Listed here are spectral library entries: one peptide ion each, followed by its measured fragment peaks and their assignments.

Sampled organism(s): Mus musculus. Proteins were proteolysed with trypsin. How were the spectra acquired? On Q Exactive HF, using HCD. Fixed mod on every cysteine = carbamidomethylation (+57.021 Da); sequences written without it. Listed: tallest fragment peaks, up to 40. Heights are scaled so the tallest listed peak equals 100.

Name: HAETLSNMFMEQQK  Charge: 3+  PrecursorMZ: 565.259
120.081	100 = Imm-F;
129.102	34 = y1-H2O;
130.086	13 = y1-NH3;
131.081	22;
136.075	9;
147.112	24 = y1;
159.076	8;
165.101	7;
173.128	23;
175.119	7;
181.107	6 = a2;
183.148	22;
209.103	19 = b2;
211.143	9;
233.132	9;
240.096	10;
240.133	8;
251.123	11;
258.143	12 = y2-NH3;
260.196	14;
275.169	8 = y2;
320.133	8 = b3-H2O;
338.182	22;
385.218	9 = y3-H2O;
386.207	10;
421.182	12 = b4-H2O;
439.191	17 = b4;
514.261	8 = y4-H2O;
532.273	14 = y4;
534.266	6 = b5-H2O;
552.274	10 = b5;
621.297	12 = b6-H2O;
639.308	7 = b6;
663.310	28 = y5;
735.342	10 = b7-H2O;
753.352	20 = b7;
779.364	11;
810.381	20 = y6;
884.389	8 = b8;
946.421	6
Estimated confidence: high

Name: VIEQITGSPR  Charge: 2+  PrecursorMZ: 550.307
120.081	30;
129.066	15;
129.102	61;
130.086	19;
131.081	5 = internal-TG-CO;
136.075	31;
143.117	7;
147.112	31;
155.081	6;
158.092	8 = y1-NH3;
159.076	5 = internal-TG;
166.061	5;
167.055	16;
173.127	5;
175.119	57 = y1;
185.164	100 = a2;
213.159	39 = b2;
215.138	5 = internal-IT;
225.042	19;
239.094	45;
243.133	12 = internal-IE;
251.149	30;
255.144	21 = y2-NH3;
258.109	12 = internal-EQ;
272.171	21 = y2;
299.061	15;
304.981	7;
371.190	6 = internal-IEQ;
416.223	25 = y4;
437.229	30;
517.271	68 = y5;
630.356	40 = y6;
645.374	6;
741.389	13 = y7-NH3;
758.413	30 = y7;
830.445	12;
841.388	5;
869.444	7 = y8-H2O;
887.455	73 = y8;
1000.540	5 = y9
Estimated confidence: high

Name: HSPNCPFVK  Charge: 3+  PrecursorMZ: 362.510
120.081	40 = Imm-F;
129.102	53 = y1-H2O;
130.086	37 = y1-NH3;
133.043	40 = Imm-C(cam);
136.075	17;
145.096	9;
147.112	50 = y1;
147.582	22;
152.082	9;
157.133	11;
158.092	15;
175.118	67;
197.103	10 = a2;
217.133	42;
218.600	14 = b4^2;
219.149	14;
225.097	80 = b2;
245.128	48;
246.180	32 = y2;
269.123	9;
271.176	13;
275.112	9;
277.174	11;
288.202	34;
344.195	13 = internal-PFV;
356.155	14;
359.239	100;
393.248	17 = y3;
418.181	9 = b4-H2O;
436.193	26 = b4;
456.294	17;
458.308	22;
490.300	30 = y4;
510.230	16;
549.274	10;
553.344	12;
567.264	11;
583.281	16;
593.267	19;
611.278	23
Estimated confidence: high

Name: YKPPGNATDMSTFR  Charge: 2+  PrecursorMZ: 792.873
120.081	3 = Imm-F;
129.102	43;
130.086	3;
136.076	3 = Imm-Y;
147.113	8;
155.081	2 = internal-PG;
157.110	2 = y1-H2O;
175.119	11 = y1;
190.491	2;
195.114	2 = internal-PP;
199.179	2;
223.595	4;
234.553	2;
254.150	3;
258.144	2;
260.197	3;
269.123	3 = internal-PGN;
302.118	2;
304.984	2;
361.244	4;
452.285	2;
510.270	2 = y4;
516.249	4;
579.318	3;
598.767	22 = y11^2;
638.304	3 = y12-H2O^2;
641.305	14 = y5;
647.295	100 = y12^2;
647.905	3;
653.288	3;
665.381	26;
775.439	7;
857.376	8 = y7;
916.427	2;
928.418	4 = y8;
1042.473	3 = y9;
1099.490	13 = y10;
1100.476	3;
1196.531	24 = y11;
1293.591	17 = y12
Estimated confidence: high

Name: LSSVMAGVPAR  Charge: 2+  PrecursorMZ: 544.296
120.080	36;
129.102	82;
130.086	33;
136.075	22;
143.117	30;
147.112	72;
159.111	20;
171.112	49;
173.128	15 = a2;
175.118	53 = y1;
183.112	13 = b2-H2O;
185.091	12;
185.128	34;
185.165	21;
187.144	17;
197.127	27;
199.180	16;
201.122	15 = b2;
212.102	37;
213.159	12;
215.138	38;
227.175	16;
239.174	19;
242.184	12;
252.133	15;
260.196	67;
270.144	32 = b3-H2O;
280.164	17;
284.196	100;
298.174	20;
326.180	34 = y3-NH3;
333.191	19;
343.205	16 = y3;
373.279	14;
499.298	40 = y5;
570.335	56 = y6;
701.372	64 = y7;
887.473	20 = y9;
974.501	14 = y10;
1042.536	14
Estimated confidence: high

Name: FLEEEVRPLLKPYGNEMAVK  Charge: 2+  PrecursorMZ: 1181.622
120.080	40 = Imm-F;
129.102	19 = y1-H2O;
147.112	15 = y1;
161.803	8;
162.238	10;
232.035	9;
232.625	9;
233.163	37 = a2;
246.179	34 = y2;
255.143	9;
261.158	20 = b2;
268.558	9;
304.959	21;
304.993	11;
448.256	34 = y4;
561.229	22 = internal-PYGNE;
648.277	9 = b5;
746.272	16;
763.307	14;
891.388	15;
899.470	14;
903.455	63 = b7;
911.434	12 = y8;
991.474	12;
1008.470	80 = y9;
1059.528	16;
1108.555	18 = b19^2;
1113.587	14 = b9;
1136.571	40 = y10;
1173.605	37;
1198.673	16 = a10;
1226.677	76 = b10;
1243.695	33;
1354.768	100 = b11;
1459.786	11 = y13;
1768.307	10
Estimated confidence: high